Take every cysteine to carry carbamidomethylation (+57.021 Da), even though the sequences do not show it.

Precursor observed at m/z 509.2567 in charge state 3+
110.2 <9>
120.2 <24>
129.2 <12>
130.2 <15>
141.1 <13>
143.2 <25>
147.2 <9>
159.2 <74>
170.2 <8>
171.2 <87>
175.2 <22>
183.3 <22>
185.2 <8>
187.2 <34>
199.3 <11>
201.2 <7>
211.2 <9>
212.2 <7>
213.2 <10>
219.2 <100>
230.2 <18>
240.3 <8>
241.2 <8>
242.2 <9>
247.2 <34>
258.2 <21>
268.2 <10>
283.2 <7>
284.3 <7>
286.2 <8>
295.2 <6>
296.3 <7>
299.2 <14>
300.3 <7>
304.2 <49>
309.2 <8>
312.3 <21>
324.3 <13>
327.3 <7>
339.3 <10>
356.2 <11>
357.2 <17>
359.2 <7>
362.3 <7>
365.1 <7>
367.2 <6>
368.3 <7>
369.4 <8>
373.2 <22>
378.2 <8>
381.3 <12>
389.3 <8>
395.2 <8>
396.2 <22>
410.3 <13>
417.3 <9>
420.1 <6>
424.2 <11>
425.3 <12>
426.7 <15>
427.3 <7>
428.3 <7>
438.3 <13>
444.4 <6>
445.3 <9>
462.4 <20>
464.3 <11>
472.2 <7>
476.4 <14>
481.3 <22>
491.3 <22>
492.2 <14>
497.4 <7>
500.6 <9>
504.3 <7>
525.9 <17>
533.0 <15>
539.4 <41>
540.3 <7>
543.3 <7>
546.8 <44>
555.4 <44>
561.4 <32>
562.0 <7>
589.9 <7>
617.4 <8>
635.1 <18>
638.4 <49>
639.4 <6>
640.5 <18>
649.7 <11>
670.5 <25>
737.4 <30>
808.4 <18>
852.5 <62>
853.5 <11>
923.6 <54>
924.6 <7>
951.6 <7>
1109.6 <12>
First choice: DMGIWADVVNLHR
Certainty: 0.99
Modifications: none
Matched intensity: 43%
Backbone bonds with an ion: 11 of 12
Residues the ladder does not order: D1-M2
Interpreted peaks:
H immonium: 110.2
W immonium: 159.2
y1: 175.2
y3++: 213.2
a2: 219.2
b2: 247.2
b3-H2O: 286.2
y2-NH3: 295.2
b3: 304.2
y2: 312.3
y6++: 369.4
a4: 389.3
b7++: 395.2
b4: 417.3
y3: 425.3
y8++: 462.4
y4: 539.4
y4 iso1: 540.3
y9++: 555.4
y5: 638.4
y5 iso1: 639.4
y11++: 640.5
y6: 737.4
y7: 852.5
y7 iso1: 853.5
y8: 923.6
y8 iso1: 924.6
y9: 1109.6

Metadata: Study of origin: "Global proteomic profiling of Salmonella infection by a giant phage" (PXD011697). Experimental condition: organism: Salmonella enterica serovar Typhimurium; material: cells; medium: M9CA medium with glucose. Peptides were generated by digestion with trypsin. MS/MS acquired on Orbitrap Fusion Lumos. Expect fragment mass errors of up to 0.5 m/z.